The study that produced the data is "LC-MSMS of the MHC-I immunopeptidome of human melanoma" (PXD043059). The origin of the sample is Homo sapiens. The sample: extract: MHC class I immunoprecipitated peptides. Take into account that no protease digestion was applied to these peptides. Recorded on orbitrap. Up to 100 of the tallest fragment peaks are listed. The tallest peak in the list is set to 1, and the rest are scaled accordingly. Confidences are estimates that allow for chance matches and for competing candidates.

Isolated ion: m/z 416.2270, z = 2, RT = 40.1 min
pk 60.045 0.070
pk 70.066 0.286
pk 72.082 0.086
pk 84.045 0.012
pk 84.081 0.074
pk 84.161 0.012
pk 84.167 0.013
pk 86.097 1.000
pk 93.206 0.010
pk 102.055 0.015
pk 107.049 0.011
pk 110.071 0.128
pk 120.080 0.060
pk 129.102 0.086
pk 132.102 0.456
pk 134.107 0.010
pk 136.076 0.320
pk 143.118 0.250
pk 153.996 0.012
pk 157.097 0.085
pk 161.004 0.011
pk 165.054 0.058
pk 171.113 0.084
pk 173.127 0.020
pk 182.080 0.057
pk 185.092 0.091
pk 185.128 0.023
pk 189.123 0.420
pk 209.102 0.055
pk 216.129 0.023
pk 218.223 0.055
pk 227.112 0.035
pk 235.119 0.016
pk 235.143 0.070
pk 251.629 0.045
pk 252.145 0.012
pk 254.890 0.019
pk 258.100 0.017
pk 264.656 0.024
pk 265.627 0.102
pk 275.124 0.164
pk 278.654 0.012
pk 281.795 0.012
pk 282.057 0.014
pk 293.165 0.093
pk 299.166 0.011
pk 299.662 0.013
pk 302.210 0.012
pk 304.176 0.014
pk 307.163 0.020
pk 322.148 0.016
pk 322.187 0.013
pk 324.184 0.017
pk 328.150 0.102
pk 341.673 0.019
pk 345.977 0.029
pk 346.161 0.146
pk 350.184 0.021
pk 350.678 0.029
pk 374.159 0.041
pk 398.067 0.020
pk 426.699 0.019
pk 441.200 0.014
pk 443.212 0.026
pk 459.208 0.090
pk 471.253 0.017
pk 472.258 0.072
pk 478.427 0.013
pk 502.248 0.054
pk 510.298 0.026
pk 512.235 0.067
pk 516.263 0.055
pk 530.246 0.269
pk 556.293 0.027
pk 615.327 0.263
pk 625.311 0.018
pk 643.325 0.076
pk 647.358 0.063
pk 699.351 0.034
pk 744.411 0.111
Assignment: SPHHALGL
Match probability: 0.99
Modifications: none | Calculated monoisotopic mass: 830.4399 Da | Precursor error: -0.5 ppm | Matched intensity: 64% | Backbone bonds with an ion: 7 of 7 | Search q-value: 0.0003 | Protein: Zinc finger protein 503 (ZNF503, Q96F45) | Stretches of unproven order: none
Annotated peaks: {"132.10": "y1", "189.12": "y2", "302.21": "y3", "510.30": "y5", "647.36": "y6", "324.18": "y6^2", "744.41": "y7", "185.09": "b2", "322.15": "b3", "459.21": "b4", "530.25": "b5", "265.63": "b5^2", "643.33": "b6", "350.68": "b7^2", "171.11": "y2-18", "441.20": "b4-18", "512.24": "b5-18", "625.31": "b6-18", "341.67": "b7-18^2", "60.05": "a1", "157.10": "a2", "502.25": "a5", "185.13": "int(AL)", "209.10": "int(HA)", "235.12": "int(PH)", "275.12": "int(HH)", "322.19": "int(HAL)", "346.16": "int(HHA)", "443.21": "int(PHHA)", "556.29": "int(PHHAL)", "70.07": "immonium P", "86.10": "immonium L/I", "110.07": "immonium H"}